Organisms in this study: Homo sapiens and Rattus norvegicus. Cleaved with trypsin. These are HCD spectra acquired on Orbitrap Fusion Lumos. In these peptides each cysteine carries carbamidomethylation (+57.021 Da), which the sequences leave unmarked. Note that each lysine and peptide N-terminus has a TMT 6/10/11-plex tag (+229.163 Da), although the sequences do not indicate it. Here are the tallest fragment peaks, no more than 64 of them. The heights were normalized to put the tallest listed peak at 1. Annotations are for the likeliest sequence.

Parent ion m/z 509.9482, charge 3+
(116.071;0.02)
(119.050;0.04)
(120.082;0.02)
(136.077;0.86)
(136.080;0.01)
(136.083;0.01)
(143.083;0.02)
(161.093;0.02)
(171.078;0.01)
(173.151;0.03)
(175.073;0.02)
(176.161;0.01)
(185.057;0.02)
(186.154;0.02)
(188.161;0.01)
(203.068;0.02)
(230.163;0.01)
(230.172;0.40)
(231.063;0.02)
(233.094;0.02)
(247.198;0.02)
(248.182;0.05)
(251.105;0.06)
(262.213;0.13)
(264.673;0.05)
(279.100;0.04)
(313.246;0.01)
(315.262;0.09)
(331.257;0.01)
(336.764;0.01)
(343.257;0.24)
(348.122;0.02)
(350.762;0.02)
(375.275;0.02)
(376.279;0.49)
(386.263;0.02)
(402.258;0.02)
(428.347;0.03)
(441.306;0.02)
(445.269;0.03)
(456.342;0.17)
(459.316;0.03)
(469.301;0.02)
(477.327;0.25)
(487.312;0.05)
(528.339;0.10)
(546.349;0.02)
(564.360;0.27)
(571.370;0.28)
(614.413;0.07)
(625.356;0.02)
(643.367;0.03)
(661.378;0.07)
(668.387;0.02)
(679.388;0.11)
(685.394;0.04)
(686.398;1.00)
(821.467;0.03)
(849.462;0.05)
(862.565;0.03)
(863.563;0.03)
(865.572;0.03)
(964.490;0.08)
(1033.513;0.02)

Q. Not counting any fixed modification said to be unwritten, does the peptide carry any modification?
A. No.

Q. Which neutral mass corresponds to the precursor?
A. 1526.823 Da, which is the difference m/z − 1.00728 multiplied by 3.

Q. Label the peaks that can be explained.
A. 136.077 = immonium Y, 175.073 = internal-DS-CO, 185.057 = internal-DS-H2O, 203.068 = internal-DS, 230.163 = y2-H2O++, 230.172 = tag ion, 231.063 = internal-DD, 251.105 = internal-DY-CO, 279.100 = internal-DY, 315.262 = a1, 343.257 = b1, 376.279 = y1, 428.347 = a2, 456.342 = b2, 459.316 = y2-H2O, 477.327 = y2, 546.349 = y3-H2O, 564.360 = y3, 571.370 = b3, 661.378 = y4-H2O, 668.387 = b4-H2O, 679.388 = y4, 686.398 = b4, 821.467 = a5, 849.462 = b5, 964.490 = b6, 1033.513 = b7-H2O

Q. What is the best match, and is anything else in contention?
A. LIDDYDSTK (confidence 99%)

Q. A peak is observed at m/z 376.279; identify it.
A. The peak at m/z 376.279 comes from y1, that is, the last residue (K), charge 1+.

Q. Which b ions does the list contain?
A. b1, b2, b3, b4, b5 and b6.

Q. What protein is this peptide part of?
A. Secretogranin-3 (SCG3, Q8WXD2, Homo sapiens), residues 116 to 124.

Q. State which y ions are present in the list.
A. y1, y2, y3 and y4.